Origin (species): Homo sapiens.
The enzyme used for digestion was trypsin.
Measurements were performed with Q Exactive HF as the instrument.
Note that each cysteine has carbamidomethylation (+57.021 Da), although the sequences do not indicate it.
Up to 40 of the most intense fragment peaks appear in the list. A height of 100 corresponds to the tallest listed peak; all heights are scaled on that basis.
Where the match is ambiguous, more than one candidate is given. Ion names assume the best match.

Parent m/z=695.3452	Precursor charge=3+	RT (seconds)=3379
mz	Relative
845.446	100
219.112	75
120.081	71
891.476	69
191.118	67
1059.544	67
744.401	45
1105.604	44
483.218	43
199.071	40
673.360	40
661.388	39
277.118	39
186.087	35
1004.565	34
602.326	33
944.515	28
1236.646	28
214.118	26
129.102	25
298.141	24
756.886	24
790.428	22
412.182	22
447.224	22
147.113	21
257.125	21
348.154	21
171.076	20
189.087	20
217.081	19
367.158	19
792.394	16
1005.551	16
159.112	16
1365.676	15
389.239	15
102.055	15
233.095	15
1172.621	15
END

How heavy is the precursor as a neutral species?
That works out to 2083.014 Da: (m/z − 1.00728) × 3.

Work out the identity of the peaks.
a1 (102.055) | immonium F (120.081) | y1-H2O (129.102) | y1 (147.113) | internal-NA (186.087) | a2 (189.087) | internal-AF-CO (191.118) | b2-H2O (199.071) | internal-VN (214.118) | b2 (217.081) | internal-AF (219.112) | internal-MT (233.095) | internal-NAA (257.125) | internal-FE (277.118) | b3-H2O (298.141) | internal-AFE (348.154) | y3 (389.239) | b4-H2O (412.182) | internal-MTLT (447.224) | b5-H2O (483.218) | y6 (661.388) | y13++ (756.886) | y7 (790.428) | y14++ (792.394) | y8 (891.476) | y9 (1004.565) | y10 (1105.604) | y11 (1236.646) | y12 (1365.676)

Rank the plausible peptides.
ESVNAAFEMTLTEGSKLEK
P(correct): 0.99

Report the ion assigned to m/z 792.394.
m/z 792.394 is identified as y14++, representing the last 14 residues (AFEMTLTEGSKLEK), charge 2+.

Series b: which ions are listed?
b2.

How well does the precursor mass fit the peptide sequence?
A theoretical m/z of 695.3454 puts the error at -0.3 ppm.